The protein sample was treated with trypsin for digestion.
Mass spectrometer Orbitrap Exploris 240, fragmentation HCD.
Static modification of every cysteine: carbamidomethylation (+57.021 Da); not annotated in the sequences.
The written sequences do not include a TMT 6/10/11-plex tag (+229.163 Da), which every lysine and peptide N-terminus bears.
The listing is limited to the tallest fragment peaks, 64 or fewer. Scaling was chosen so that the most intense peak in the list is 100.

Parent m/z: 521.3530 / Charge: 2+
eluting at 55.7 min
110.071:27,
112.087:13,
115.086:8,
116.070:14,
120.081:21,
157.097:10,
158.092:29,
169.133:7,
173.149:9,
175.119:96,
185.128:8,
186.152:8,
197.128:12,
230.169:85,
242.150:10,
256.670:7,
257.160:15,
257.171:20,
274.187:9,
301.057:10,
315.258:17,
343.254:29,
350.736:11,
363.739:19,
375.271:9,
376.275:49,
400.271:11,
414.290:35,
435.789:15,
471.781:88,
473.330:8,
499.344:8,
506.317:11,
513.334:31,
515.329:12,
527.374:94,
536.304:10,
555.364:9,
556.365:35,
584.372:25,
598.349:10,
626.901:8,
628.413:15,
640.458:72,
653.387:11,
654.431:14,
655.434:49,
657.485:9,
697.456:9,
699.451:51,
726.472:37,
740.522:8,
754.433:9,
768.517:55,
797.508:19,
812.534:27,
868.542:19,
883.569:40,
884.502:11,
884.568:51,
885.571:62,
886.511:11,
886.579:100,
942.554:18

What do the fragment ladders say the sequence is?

The precursor appears at m/z 521.3530 with charge 2+; its neutral mass is 1040.691 Da.

Start at 19.018 (water plus a proton) and follow the y series from the C-terminus:
y1 175.119: +156.101 = R
y2 274.187: +99.068 = V
y4 515.329: +241.142 = a gap that fits L/I + Q (order open)
y5 628.413: +113.084 = L/I
y6 699.451: +71.038 = A
Last y ion to MH+: 342.25 = L/I with the terminal +229.16

Start at 1.007 (a proton) and follow the b series from the N-terminus:
b1 343.254: +342.247 = L/I with the terminal +229.16
b2 414.290: +71.036 = A
b3 527.374: +113.084 = L/I
b4 640.458: +113.084 = L/I
b5 768.517: +128.059 = Q
From the end of the b ladder to the whole peptide (MH+, less water): 255.17 = a gap that fits R + V (order open)

Record: peptide LALLQVR, matched; mass 1040.691 Da, calculated. Caveat: nothing in these steps tells L from I.

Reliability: high, 99%
Peaks accounted for:
m/z 175.119: y1
m/z 274.187: y2
m/z 515.329: y4
m/z 628.413: y5
m/z 699.451: y6
m/z 343.254: b1
m/z 414.290: b2
m/z 527.374: b3
m/z 640.458: b4
m/z 768.517: b5
m/z 158.092: y1-NH3
m/z 257.160: y2-NH3
m/z 315.258: a1
m/z 740.522: a5
m/z 112.087: R-NH3 immonium
m/z 230.169: intact tag
Probable second peptide in the scan: VVAGVAAALAHK [z=3] - y1 376.275, b3 499.344, y2 513.334, b4 556.365, y3 584.372, b5 655.434, y4 697.456, b6 726.472, b7 797.508, b8 868.542